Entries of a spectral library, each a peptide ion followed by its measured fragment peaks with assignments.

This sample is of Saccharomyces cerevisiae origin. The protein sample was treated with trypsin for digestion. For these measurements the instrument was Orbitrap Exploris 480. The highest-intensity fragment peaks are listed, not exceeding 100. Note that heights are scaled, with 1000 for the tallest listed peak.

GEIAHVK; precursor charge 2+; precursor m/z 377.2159
101.071:45 102.055:223(imm(E)) 110.071:285(imm(H)) 112.088:33
113.301:23 115.199:24 116.071:30 120.081:75
124.039:118 129.102:273(y1-H2O) 130.051:59 130.086:141(y1-NH3)
136.076:168 141.066:525 145.254:24 147.113:291(y1)
150.576:34 150.988:32 157.096:29 157.133:34
158.093:46 159.077:793(a2) 166.061:24 170.045:33
175.119:175 182.960:23 185.092:26 187.071:405(b2)
192.077:43 197.107:29 197.129:91 198.088:28
200.108:25 201.125:23 209.103:298(internal AH) 209.140:60(internal HV-CO)
214.130:95 215.138:37 227.511:29 237.107:23
237.135:163(internal HV) 246.154:45 246.182:197(y2) 268.048:25
268.801:31 279.053:28 280.911:91 284.183:115(y5 2+)
297.068:28 298.922:143 300.154:35(b3) 304.176:39
308.172:214(internal AHV) 322.188:458(internal IAH) 325.192:26 332.175:44
336.167:35 339.701:258(y6-H2O 2+) 349.198:1000 352.951:55
358.889:190 360.170:41 383.240:290(y3) 393.264:50
399.219:30 419.239:29 421.255:153(internal IAHV) 427.207:29
433.224:53 454.278:702(y4) 473.319:42 480.259:45(a5)
508.254:40(b5) 516.348:31 567.362:666(y5) 574.358:32
585.311:30 615.415:28 625.313:32 678.390:44(y6-H2O)
685.391:29 743.487:30
Reliability: 95%

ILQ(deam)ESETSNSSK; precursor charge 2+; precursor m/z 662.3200
178.915:61 199.180:767(a2) 215.141:80(internal LQ(deam)-CO) 220.907:60
227.175:378(b2) 230.891:53 234.144:74(y2) 243.134:108(internal LQ(deam))
259.094:58(internal Q(deam)E) 266.367:53 321.178:75(y3) 356.217:89(b3)
372.661:68 522.252:172(y5) 623.302:252(y6) 743.732:106
752.344:119(y7) 786.292:71 839.377:433(y8) 950.406:132(y9-H2O)
951.975:62 968.419:384(y9) 1079.453:265(y10-H2O) 1097.457:1000(y10)
1192.524:65(y11-H2O) 1210.555:292(y11) 1330.789:74
Reliability: 99%